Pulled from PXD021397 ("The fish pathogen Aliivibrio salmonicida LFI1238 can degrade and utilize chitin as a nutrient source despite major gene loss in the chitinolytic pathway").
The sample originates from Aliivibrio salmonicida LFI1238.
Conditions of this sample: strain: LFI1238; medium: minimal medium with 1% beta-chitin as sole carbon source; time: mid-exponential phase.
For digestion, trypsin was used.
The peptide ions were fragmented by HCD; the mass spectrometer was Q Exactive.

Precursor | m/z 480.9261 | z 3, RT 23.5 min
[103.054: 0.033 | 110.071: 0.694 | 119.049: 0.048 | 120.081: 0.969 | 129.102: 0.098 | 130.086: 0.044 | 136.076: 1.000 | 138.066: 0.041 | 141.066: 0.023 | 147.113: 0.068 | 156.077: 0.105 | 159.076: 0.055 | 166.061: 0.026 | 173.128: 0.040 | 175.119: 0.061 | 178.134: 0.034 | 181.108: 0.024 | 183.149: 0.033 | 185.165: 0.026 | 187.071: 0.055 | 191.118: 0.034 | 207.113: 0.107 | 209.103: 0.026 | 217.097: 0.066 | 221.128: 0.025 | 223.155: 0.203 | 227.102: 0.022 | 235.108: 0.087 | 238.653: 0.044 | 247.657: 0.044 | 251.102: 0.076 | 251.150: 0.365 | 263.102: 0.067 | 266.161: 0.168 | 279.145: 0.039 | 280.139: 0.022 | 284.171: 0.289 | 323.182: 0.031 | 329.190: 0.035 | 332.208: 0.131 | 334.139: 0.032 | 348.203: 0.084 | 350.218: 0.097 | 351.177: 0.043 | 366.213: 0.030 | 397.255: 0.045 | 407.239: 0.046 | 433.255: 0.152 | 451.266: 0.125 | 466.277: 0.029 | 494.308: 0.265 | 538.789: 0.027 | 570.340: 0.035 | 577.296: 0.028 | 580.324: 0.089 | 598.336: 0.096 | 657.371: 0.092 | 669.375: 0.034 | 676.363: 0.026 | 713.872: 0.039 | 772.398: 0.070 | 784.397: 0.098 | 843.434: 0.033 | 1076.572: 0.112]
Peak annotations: {"y1": 147.113, "y2": 284.171, "y3": 397.255, "y4": 494.308, "y4^2+": 247.657, "y5": 657.371, "y5^2+": 329.190, "y6": 772.398, "y7": 843.434, "b2": 251.150, "b3": 350.218, "b4": 451.266, "b5": 598.336, "b6": 669.375, "b7": 784.397, "y1-H2O": 129.102, "y1-NH3": 130.086, "y2-H2O": 266.161, "b3-H2O": 332.208, "b4-H2O": 433.255, "b5-H2O": 580.324, "a2": 223.155, "a5": 570.340, "int. AD-CO": 159.076, "int. AD": 187.071, "int. FAD": 334.139, "int. PIH": 348.203, "immonium H": 110.071, "immonium F": 120.081, "immonium Y": 136.076}
Top candidate: HLVTFADYPIHK
Match probability: 99%
Lower-ranked matches: none found
Theoretical neutral mass: 1439.7561 Da
Error: +0.2 ppm
Explained intensity: 79%
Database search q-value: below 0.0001
Species: Aliivibrio salmonicida
Residues whose order the peaks leave open: H1-L2